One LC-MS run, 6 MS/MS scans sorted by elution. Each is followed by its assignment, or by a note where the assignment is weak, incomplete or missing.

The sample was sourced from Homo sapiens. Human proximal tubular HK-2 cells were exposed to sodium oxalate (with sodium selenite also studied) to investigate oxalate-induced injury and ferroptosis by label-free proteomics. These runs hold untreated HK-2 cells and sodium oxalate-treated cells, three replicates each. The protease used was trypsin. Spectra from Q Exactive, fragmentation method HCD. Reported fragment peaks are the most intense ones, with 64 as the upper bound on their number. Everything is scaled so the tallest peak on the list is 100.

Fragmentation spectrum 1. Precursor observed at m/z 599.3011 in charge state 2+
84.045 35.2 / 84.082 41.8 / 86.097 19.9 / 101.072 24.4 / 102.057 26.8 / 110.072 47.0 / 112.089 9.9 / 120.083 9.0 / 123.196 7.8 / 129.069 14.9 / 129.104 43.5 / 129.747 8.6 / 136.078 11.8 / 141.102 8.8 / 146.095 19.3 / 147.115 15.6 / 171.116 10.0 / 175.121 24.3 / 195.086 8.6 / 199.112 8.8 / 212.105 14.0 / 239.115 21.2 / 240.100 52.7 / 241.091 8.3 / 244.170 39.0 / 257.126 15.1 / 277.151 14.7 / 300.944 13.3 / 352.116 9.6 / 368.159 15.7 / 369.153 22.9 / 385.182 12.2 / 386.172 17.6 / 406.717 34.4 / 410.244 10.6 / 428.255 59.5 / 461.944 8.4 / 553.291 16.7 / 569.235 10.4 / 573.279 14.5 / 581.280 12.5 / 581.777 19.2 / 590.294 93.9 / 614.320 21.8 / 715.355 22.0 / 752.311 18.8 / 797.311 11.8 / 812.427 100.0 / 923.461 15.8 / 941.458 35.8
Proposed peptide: QQEPTGEPSPK
Certainty: 0.99
Not ruled out: none found
Intensity explained: 64% | Protein: High mobility group protein HMGI-C (HMGA2, P52926) | Taxon: Homo sapiens | Residues the ladder does not order: P4-T5, G6-E7, P8-S9
Annotated peaks:
| m/z | ion |
|---|---|
| 84.045 | E-H2O immonium |
| 84.082 | K-NH3 immonium |
| 101.072 | a1 |
| 102.057 | E immonium |
| 129.104 | y1-H2O |
| 147.115 | y1 |
| 171.116 | int. PT-CO |
| 199.112 | int. PT |
| 239.115 | b2-H2O |
| 240.100 | b2-NH3 |
| 244.170 | y2 |
| 257.126 | b2 |
| 368.159 | b3-H2O |
| 386.172 | b3 |
| 406.717 | y8++ |
| 410.244 | y4-H2O |
| 428.255 | y4 |
| 590.294 | p-H2O++ |
| 614.320 | y6 |
| 812.427 | y8 |
| 923.461 | y9-H2O |
| 941.458 | y9 |

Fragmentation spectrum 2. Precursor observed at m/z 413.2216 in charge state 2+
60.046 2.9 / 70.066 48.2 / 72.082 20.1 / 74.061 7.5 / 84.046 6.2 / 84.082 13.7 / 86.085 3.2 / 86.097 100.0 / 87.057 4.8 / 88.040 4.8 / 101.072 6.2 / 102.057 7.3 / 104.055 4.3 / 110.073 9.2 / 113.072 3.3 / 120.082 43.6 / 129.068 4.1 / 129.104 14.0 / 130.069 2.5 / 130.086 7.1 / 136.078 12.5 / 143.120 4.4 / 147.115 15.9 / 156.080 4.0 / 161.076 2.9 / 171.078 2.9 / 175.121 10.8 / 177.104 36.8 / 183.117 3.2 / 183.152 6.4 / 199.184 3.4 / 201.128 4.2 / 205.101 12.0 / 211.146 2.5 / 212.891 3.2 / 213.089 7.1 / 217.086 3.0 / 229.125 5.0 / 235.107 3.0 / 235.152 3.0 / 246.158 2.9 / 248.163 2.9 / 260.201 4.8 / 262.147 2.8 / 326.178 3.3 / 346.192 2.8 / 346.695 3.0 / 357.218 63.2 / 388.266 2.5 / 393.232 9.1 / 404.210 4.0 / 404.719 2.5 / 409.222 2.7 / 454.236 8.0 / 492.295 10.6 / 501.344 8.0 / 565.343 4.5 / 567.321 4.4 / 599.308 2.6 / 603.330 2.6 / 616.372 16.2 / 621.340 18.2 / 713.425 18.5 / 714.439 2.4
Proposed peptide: GFEVFAR
Certainty: 0.85
Not ruled out: another sequence or form, probability 0.15
Intensity explained: 28% | Protein: Integrin alpha-V (ITGAV, P06756) | Taxon: Homo sapiens | Residues the ladder does not order: G1-F2
Annotated peaks:
| m/z | ion |
|---|---|
| 72.082 | V immonium |
| 84.046 | E-H2O immonium |
| 102.057 | E immonium |
| 120.082 | F immonium |
| 175.121 | y1 |
| 177.104 | a2 |
| 205.101 | b2 |
| 246.158 | y2 |
| 393.232 | y3 |
| 404.210 | p-H2O++ |
| 492.295 | y4 |
| 603.330 | y5-H2O |
| 621.340 | y5 |

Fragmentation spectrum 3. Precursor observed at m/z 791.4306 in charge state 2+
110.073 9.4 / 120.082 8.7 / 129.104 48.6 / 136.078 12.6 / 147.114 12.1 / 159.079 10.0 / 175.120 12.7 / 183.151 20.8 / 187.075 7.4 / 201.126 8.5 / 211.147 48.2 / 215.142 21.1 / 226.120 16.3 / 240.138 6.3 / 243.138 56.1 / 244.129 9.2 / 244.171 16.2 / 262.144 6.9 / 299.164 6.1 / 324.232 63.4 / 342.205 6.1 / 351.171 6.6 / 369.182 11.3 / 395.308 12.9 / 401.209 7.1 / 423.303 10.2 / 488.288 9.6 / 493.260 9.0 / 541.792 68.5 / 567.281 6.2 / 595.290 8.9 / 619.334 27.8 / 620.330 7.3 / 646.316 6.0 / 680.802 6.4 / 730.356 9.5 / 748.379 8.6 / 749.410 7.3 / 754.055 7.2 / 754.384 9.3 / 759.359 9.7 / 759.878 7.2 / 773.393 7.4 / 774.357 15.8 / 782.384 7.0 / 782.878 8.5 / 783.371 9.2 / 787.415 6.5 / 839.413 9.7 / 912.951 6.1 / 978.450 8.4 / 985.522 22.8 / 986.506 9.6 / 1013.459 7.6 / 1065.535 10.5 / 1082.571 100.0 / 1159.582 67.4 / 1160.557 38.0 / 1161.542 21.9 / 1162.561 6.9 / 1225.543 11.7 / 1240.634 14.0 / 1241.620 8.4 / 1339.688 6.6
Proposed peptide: IEVGTPPTGNQPFPK
Certainty: 0.99
Not ruled out: none found
Intensity explained: 40% | Protein: Clathrin heavy chain 1 (CLTC, Q00610) | Taxon: Homo sapiens | Residues the ladder does not order: I1-E2, G4-T5, P7-T8, G9-Q11, P12-F13
Annotated peaks:
| m/z | ion |
|---|---|
| 120.082 | F immonium |
| 129.104 | y1-H2O |
| 147.114 | y1 |
| 215.142 | a2 |
| 243.138 | b2 |
| 244.171 | y2 |
| 342.205 | b3 |
| 488.288 | y4 |
| 493.260 | y9++ |
| 541.792 | y10++ |
| 595.290 | int. PPTGNQ |
| 787.415 | y7 |
| 985.522 | y9 |
| 1065.535 | y10-NH3 |
| 1082.571 | y10 |
| 1240.634 | y12 |
| 1339.688 | y13 |

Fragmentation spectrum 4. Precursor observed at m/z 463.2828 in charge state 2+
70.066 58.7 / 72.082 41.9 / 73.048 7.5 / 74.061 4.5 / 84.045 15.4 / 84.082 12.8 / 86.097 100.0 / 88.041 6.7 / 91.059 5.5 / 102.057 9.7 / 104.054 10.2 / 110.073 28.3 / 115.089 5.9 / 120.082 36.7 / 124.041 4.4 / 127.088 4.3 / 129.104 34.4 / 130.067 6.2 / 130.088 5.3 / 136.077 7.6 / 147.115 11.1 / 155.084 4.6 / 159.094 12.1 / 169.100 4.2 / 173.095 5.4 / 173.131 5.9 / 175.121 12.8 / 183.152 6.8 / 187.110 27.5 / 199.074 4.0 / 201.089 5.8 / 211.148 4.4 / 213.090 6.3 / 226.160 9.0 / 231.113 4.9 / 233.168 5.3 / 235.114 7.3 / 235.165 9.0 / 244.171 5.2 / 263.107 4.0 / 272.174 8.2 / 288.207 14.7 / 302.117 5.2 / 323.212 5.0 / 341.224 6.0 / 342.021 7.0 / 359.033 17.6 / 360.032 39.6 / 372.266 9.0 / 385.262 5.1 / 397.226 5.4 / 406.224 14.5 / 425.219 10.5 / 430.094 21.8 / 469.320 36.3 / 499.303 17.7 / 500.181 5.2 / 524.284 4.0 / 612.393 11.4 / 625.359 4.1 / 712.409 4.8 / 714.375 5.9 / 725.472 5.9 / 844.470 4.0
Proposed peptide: EALLNLPR
Certainty: 0.90
Not ruled out: none found
Intensity explained: 32% | Protein: Complex I assembly factor TIMMDC1, mitochondrial (TIMMDC1, Q9NPL8) | Taxon: Homo sapiens | Residues the ladder does not order: E1-A2
Annotated peaks:
| m/z | ion |
|---|---|
| 70.066 | P immonium |
| 84.045 | E-H2O immonium |
| 86.097 | L/I immonium |
| 102.057 | a1 |
| 173.095 | a2 |
| 175.121 | y1 |
| 201.089 | b2 |
| 272.174 | y2 |
| 341.224 | int. LLN |
| 385.262 | y3 |
| 499.303 | y4 |
| 524.284 | b5-NH3 |
| 612.393 | y5 |
| 725.472 | y6 |

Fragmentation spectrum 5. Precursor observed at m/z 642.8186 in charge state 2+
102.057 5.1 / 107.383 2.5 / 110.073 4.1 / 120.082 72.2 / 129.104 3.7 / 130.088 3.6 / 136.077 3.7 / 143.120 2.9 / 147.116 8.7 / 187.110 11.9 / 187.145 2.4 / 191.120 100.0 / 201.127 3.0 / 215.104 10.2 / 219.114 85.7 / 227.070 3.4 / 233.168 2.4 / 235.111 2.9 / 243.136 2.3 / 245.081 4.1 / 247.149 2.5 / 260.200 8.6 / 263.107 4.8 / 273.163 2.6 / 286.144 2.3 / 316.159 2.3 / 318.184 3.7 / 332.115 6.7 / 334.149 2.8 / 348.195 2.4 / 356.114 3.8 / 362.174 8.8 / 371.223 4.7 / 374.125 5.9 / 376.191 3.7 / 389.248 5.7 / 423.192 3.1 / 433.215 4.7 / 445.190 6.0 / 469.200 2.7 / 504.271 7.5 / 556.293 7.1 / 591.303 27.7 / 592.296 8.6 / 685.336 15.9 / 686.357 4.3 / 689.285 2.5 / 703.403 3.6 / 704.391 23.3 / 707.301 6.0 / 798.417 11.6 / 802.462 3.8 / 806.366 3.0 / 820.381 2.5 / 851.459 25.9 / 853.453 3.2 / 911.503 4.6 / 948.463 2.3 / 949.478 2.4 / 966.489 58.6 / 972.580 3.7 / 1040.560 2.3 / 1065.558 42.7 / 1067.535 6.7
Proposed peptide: EDELIEFFSR
Certainty: 0.75
Not ruled out: another sequence or form, probability 0.25
Annotated peaks:
| m/z | ion |
|---|---|
| 102.057 | a1 |
| 120.082 | F immonium |
| 227.070 | b2-H2O |
| 245.081 | b2 |
| 356.114 | b3-H2O |
| 374.125 | b3 |
| 469.200 | b4-H2O |
| 556.293 | y4 |
| 685.336 | y5 |
| 798.417 | y6 |
| 911.503 | y7 |
| 1040.560 | y8 |

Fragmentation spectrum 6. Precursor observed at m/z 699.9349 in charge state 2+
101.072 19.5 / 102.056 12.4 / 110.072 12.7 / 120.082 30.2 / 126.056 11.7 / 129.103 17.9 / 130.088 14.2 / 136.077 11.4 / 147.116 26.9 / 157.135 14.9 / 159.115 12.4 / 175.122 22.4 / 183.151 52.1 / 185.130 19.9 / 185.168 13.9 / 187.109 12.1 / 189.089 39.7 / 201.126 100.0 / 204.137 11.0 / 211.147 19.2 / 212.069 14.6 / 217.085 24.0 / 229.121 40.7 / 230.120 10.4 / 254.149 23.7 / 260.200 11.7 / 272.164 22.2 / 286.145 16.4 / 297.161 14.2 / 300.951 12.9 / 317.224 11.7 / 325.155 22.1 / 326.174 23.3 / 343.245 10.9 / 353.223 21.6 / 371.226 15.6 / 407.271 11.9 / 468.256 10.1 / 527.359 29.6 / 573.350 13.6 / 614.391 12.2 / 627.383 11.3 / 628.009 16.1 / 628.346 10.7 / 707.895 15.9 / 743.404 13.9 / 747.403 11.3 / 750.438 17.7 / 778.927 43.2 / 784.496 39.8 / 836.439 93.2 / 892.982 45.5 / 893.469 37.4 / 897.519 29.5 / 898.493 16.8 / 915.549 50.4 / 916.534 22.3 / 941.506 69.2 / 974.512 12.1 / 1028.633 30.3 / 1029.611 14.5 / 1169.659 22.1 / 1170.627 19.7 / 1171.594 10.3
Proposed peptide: LASVIMGLSPILGK
Certainty: 0.99
Not ruled out: none found
Intensity explained: 28% | Protein: Serine/threonine-protein phosphatase 2A 65 kDa regulatory subunit A alpha isoform (PPP2R1A, P30153) | Taxon: Homo sapiens | Residues the ladder does not order: L1-A2, G7-L8, P10-I11
Annotated peaks:
| m/z | ion |
|---|---|
| 129.103 | y1-H2O |
| 130.088 | y1-NH3 |
| 147.116 | y1 |
| 157.135 | a2 |
| 185.130 | b2 |
| 187.109 | y2-NH3 |
| 204.137 | y2 |
| 254.149 | b3-H2O |
| 272.164 | b3 |
| 317.224 | y3 |
| 353.223 | b4-H2O |
| 371.226 | b4 |
| 527.359 | y5 |
| 614.391 | y6 |
| 784.496 | y8 |
| 897.519 | y9-H2O |
| 898.493 | y9-NH3 |
| 915.549 | y9 |
| 1028.633 | y10 |